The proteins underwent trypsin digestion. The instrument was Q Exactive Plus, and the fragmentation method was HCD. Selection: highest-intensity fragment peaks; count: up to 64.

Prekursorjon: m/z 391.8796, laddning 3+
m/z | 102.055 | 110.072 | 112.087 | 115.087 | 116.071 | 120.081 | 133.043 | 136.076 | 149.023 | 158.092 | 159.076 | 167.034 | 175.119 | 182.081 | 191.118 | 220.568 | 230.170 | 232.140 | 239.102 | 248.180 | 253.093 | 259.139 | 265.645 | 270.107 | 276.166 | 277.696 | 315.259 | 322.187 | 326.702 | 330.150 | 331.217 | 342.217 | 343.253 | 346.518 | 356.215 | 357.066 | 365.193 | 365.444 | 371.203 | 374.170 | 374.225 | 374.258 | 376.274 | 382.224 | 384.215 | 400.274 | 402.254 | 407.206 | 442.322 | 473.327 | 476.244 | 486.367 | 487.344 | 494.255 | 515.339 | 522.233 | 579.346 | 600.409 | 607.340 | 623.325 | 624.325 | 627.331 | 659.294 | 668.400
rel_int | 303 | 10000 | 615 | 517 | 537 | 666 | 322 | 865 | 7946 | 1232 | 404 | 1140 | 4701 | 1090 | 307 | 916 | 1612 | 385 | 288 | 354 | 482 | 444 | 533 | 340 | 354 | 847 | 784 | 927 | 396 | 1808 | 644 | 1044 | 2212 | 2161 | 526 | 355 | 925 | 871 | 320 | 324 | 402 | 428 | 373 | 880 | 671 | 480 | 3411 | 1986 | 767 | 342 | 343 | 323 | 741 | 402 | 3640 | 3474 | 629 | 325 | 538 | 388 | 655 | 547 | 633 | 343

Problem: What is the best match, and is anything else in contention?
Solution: (tmt)-TALHDMTR (99%)

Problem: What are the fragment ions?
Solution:
110.07	imm(H)
112.09	imm(R-NH3)
158.09	y1-NH3+
175.12	y1+
230.17	whole tag
253.09	int. HD
259.14	y2-NH3+
276.17	y2+
322.19	int. ALH
326.70	b4++
330.15	y5++
331.22	b1+
374.26	a2+
384.22	b5++
402.25	b2+
407.21	y3+
487.34	a3+
515.34	b3+
522.23	y4+
659.29	y5+

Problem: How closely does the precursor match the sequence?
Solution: m/z (calc) = 391.8798; error = -0.4 ppm.

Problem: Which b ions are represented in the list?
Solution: b1, b2, b3, b4 and b5.